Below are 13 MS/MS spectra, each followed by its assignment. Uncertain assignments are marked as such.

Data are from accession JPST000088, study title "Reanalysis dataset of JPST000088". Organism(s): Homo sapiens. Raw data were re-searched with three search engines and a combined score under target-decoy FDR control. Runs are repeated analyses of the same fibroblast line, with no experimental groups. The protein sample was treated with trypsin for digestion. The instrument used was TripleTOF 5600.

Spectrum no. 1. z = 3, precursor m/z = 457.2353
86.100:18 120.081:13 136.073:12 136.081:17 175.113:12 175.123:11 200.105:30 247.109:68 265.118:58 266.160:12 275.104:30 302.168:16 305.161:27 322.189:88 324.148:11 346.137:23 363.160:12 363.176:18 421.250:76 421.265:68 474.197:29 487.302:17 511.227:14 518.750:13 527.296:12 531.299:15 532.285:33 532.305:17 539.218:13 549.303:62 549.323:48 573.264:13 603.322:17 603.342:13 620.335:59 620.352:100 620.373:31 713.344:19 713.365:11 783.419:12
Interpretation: unidentified
Observed mass: 1368.684 Da

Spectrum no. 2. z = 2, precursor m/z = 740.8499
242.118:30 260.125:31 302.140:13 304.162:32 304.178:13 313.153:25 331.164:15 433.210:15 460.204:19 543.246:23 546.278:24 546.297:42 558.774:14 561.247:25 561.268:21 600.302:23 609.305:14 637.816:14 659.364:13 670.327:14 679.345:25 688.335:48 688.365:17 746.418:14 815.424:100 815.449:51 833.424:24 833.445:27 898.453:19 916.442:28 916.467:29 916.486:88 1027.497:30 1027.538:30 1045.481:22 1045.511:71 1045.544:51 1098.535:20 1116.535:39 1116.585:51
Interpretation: none found
Observed mass: 1479.685 Da

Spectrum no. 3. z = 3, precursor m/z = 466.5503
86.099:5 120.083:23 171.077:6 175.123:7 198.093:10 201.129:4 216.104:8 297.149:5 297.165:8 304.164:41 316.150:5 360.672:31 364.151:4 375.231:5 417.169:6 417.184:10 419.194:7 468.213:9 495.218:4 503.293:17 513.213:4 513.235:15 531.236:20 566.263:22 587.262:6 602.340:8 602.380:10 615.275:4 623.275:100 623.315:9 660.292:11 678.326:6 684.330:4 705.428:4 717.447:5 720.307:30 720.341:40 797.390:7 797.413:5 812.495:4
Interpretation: no confident match
Observed mass: 1396.629 Da

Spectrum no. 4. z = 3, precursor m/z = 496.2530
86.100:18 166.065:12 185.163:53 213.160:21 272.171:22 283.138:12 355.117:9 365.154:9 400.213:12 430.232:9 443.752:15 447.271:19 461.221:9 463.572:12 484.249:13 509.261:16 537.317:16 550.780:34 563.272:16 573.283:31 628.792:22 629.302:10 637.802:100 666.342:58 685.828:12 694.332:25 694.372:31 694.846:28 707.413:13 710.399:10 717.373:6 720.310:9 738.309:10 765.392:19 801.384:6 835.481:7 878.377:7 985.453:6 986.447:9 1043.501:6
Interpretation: VLEENHVEHQPR
Reliability: 0.90
Not ruled out: none
Modified residues: none
Mass error: +3.2 ppm
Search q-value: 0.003
Observed mass: 1485.737 Da
Annotated peaks:
- 272.171: y2
- 666.342: y5
- 765.392: y6
- 573.283: y9^2
- 637.802: y10^2
- 694.332: y11^2
- 213.160: b2
- 628.792: y10-18^2
- 685.828: y11-17^2
- 185.163: a2

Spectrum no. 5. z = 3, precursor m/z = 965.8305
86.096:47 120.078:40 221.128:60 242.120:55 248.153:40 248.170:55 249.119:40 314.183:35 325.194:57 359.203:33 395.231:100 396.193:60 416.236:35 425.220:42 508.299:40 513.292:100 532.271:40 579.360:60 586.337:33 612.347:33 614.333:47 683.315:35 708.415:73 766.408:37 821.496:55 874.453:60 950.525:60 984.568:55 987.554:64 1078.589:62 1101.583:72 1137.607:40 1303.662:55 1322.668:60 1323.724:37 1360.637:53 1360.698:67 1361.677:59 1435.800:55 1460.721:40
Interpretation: no confident match
Observed mass: 2894.470 Da

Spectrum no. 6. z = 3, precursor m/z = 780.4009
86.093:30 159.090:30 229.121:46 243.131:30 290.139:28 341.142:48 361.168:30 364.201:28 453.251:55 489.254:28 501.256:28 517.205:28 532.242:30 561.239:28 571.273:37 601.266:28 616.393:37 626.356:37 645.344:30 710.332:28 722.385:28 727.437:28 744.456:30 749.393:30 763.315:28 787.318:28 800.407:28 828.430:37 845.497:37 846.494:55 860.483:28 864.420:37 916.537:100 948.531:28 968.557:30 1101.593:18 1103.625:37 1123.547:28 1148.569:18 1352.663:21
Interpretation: unknown
Observed mass: 2338.181 Da

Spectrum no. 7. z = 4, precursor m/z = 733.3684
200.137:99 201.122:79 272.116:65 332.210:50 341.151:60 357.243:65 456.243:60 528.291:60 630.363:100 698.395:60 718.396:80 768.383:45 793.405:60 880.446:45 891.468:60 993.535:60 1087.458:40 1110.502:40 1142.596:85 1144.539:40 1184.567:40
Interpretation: no confident match
Observed mass: 2929.444 Da

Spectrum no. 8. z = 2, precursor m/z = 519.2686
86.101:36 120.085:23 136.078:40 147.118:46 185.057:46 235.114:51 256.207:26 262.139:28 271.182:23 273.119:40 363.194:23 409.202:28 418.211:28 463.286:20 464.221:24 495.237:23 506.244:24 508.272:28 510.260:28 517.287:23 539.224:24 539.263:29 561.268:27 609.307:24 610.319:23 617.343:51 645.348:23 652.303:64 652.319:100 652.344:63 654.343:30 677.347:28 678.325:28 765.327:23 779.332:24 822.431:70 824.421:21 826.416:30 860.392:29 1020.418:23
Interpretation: no confident match
Observed mass: 1036.523 Da

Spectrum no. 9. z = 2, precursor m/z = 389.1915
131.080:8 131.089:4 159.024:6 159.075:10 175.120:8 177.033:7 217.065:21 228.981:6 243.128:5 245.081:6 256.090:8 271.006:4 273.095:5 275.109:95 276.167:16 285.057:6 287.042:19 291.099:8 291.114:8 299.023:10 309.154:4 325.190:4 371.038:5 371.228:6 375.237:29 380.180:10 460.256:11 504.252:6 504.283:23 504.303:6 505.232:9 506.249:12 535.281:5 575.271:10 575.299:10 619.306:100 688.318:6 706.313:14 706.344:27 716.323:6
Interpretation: ASDEVTR
Reliability: 0.95
Not ruled out: none
Modified residues: none
Mass error: +2.6 ppm
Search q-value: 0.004
Observed mass: 776.368 Da
Annotated peaks:
- 175.120: y1
- 276.167: y2
- 375.237: y3
- 504.283: y4
- 619.306: y5
- 706.344: y6
- 159.075: b2
- 256.090: b3-18
- 131.080: a2

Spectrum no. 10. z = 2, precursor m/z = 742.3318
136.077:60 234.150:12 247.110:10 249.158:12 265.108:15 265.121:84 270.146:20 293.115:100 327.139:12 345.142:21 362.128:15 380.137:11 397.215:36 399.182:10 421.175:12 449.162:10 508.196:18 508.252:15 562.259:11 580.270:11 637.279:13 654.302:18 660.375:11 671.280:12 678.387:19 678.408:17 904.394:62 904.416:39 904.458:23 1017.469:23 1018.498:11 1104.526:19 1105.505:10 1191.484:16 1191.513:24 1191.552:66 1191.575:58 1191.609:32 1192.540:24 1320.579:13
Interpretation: YESSLYSQEYSK
Reliability: 0.90
Not ruled out: none
Modified residues: none
Mass error: -1.6 ppm
Observed mass: 1482.649 Da
Annotated peaks:
- 397.215: y3
- 654.302: y5
- 904.394: y7
- 1017.469: y8
- 1104.526: y9
- 1191.552: y10
- 1320.579: y11
- 293.115: b2
- 580.270: b5
- 637.279: y5-17
- 362.128: b3-18
- 449.162: b4-18
- 562.259: b5-18
- 265.121: a2
- 345.142: int(SQE)
- 136.077: imm(Y)

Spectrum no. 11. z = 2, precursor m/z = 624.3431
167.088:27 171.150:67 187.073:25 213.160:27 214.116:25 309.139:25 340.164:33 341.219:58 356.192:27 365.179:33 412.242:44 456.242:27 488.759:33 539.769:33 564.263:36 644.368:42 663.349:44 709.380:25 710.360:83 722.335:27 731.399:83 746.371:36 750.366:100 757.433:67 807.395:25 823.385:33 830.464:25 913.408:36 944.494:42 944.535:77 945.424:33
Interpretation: unassigned
Observed mass: 1246.672 Da

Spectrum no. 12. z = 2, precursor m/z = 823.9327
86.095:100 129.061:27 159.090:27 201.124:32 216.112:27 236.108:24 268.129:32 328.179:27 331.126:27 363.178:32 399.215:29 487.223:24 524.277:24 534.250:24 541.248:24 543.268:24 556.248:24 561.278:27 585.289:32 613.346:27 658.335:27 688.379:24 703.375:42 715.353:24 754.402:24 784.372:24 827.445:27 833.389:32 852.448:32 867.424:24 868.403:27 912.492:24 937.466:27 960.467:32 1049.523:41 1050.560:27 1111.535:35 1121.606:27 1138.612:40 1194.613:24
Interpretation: unassigned
Observed mass: 1645.851 Da

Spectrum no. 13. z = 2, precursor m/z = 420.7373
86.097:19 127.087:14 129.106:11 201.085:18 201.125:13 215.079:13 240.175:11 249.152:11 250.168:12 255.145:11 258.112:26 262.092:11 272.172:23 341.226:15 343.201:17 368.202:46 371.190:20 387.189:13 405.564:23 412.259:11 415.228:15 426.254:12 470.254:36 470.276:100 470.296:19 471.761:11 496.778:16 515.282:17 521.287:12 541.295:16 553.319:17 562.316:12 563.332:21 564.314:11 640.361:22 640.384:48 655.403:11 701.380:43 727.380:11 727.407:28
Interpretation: AEGIPTPR
Reliability: 0.35
Not ruled out: anything else (confidence 0.65)
Observed mass: 839.460 Da
Annotated peaks:
- 272.172: y2
- 470.276: y4
- 640.384: y6
- 201.085: b2
- 258.112: b3
- 371.190: b4
- 255.145: y2-17
- 343.201: a4
- 86.097: imm(L/I)